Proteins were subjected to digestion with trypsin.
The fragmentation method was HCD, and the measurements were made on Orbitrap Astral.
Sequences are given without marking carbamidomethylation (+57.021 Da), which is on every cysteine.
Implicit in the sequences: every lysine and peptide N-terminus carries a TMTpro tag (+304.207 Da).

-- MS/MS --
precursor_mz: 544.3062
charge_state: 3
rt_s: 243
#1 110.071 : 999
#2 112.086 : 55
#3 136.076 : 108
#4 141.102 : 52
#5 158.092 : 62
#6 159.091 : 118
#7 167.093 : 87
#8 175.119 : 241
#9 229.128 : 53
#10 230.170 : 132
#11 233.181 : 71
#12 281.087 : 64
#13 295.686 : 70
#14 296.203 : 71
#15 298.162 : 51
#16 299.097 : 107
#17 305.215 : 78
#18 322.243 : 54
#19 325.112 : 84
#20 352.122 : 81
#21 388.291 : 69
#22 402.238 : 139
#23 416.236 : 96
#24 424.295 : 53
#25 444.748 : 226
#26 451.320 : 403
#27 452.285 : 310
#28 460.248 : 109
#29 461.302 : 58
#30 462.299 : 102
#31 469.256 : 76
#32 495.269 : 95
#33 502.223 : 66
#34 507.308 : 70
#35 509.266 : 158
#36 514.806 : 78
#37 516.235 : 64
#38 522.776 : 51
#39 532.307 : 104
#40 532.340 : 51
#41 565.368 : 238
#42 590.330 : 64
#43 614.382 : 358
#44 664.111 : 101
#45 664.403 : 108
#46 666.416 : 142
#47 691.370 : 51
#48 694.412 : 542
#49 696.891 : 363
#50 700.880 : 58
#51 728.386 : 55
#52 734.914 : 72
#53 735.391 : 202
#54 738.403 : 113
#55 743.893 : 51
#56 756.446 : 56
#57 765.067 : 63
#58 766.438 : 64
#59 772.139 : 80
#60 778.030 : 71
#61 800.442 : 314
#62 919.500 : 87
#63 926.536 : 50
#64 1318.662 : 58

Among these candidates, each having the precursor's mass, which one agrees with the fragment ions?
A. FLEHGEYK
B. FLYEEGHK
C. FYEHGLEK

Select A (FLEHGEYK).

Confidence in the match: 99%
Assigned peaks: 110.071: imm. H, 694.412: b3, 451.320: y1, 614.382: y2, 800.442: y4, 452.285: b1, 565.368: b2, 444.748: b5++, 509.266: b6++, 666.416: a3, 460.248: y5-H2O++, 136.076: imm. Y, 416.236: b4++, 919.500: y5-H2O, 305.215: tag ion, 469.256: y5++, 590.330: y7++, 424.295: a1